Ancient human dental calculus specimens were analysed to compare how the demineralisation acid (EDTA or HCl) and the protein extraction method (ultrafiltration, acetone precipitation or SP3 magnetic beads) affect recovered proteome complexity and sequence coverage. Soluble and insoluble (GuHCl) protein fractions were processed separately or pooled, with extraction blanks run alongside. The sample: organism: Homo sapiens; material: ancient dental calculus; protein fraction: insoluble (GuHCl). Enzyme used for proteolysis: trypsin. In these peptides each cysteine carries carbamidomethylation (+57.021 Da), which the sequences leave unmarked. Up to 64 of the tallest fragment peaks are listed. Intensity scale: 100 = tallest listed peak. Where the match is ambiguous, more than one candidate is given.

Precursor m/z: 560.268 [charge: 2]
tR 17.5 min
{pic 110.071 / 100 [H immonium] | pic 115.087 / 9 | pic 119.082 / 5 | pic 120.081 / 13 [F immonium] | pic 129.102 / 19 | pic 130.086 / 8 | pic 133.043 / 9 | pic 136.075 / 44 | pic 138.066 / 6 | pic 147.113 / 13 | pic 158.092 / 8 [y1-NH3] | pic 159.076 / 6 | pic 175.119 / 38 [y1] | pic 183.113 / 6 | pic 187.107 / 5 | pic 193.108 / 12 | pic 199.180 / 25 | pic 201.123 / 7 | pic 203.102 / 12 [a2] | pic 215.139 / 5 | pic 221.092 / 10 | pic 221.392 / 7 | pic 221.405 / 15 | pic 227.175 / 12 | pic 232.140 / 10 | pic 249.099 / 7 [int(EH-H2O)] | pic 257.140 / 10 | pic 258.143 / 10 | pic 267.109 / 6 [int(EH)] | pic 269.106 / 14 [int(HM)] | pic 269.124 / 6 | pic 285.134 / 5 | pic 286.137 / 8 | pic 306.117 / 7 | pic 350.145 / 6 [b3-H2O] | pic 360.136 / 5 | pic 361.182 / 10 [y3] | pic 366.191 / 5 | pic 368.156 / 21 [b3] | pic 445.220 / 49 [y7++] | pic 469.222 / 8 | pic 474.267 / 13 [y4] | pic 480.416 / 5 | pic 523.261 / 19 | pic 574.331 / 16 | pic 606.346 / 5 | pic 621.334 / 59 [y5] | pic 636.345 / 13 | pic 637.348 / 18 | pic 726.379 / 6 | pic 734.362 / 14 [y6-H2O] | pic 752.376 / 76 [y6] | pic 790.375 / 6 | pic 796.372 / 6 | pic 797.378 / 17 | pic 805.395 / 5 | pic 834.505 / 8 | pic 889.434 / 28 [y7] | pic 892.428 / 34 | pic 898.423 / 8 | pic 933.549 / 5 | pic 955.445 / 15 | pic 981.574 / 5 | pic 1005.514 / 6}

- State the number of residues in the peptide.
  It contains 9 residues.

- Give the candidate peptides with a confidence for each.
  TEHMFLGER (confident, 99%)

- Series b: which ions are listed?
  b3.

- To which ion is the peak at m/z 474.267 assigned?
  At m/z 474.267: y4, corresponding to the last 4 residues (LGER), charge 1+.

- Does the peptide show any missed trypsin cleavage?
  None were missed.

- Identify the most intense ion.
  What appears at m/z 110.071 is H immonium, namely the immonium ion of histidine.